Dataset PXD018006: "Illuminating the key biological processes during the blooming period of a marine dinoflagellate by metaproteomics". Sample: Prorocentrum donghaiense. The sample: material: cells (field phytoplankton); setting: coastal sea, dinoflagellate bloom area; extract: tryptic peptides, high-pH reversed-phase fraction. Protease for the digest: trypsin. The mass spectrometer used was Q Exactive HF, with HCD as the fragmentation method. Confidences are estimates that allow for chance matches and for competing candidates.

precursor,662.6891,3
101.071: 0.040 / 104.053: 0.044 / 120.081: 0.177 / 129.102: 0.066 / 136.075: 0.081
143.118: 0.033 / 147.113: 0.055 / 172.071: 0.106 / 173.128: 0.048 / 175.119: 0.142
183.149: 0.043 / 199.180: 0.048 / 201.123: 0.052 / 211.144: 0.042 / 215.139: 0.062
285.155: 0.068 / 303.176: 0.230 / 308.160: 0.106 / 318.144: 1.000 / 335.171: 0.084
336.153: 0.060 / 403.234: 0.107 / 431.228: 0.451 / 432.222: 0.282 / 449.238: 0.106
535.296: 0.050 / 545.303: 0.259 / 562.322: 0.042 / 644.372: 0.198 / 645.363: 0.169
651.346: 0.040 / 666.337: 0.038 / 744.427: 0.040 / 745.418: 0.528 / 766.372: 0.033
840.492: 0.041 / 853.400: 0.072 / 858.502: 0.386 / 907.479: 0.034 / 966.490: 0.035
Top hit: [Carbamyl]-HIAGLMLAGLLSDSLEFR, toss-up
Observed mass: 1985.045 Da
Matched peaks:
104.053: imm M
120.081: imm F
175.119: y1
535.296: b5
651.346: y5
666.337: b6
766.372: y6
853.400: y7
907.479: b9
966.490: y8